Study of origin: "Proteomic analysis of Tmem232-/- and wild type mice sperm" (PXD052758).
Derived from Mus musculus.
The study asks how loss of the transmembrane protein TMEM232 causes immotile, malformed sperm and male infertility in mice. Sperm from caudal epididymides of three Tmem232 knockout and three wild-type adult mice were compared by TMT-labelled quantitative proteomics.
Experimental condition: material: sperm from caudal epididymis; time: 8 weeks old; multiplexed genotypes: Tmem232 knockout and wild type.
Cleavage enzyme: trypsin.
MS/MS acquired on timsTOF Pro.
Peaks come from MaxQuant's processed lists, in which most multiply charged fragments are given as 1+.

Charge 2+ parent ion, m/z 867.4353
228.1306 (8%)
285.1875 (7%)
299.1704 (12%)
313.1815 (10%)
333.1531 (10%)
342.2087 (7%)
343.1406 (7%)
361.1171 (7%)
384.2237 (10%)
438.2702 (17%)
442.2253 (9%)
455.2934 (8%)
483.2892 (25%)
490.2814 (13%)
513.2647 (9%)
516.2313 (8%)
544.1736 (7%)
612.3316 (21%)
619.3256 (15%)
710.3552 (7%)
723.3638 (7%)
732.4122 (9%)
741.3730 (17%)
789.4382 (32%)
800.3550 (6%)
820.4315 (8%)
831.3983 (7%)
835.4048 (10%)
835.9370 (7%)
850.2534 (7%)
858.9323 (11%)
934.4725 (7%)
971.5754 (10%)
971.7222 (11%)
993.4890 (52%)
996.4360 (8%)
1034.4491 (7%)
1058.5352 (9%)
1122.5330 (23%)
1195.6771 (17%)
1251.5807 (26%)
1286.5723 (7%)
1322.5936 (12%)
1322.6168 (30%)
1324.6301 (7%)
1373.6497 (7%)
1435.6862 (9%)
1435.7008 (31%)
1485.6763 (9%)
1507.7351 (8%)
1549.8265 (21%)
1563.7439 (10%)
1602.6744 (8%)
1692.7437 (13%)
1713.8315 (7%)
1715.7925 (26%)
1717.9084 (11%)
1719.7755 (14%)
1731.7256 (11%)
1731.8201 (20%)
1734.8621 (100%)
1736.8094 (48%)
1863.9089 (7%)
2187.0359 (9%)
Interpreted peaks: 490.2814 (y4); 619.3256 (y5); 732.4122 (y6); 789.4382 (y7); 993.4890 (y9); 1122.5330 (y10); 1251.5807 (y11); 1322.6168 (y12); 1435.7008 (y13); 1563.7439 (y15); 228.1306 (b3); 299.1704 (b4); 483.2892 (b6); 612.3316 (b7); 741.3730 (b8); 1373.6497 (b14); 1058.5352 (y10-CH4SO); 723.3638 (b8-H2O); 455.2934 (a6); 858.9323 (parent-NH3++)
Interpretation: VAGALAEEGM[Oxidation]GLEEITK (prob. 99%)
PTMs: oxidation on M10 | Calculated monoisotopic mass: 1732.8553 Da | Precursor mass error: +0.4 ppm | Bonds covered: 12 of 16 | Taxon: Mus musculus | Observed mass: 1732.856 Da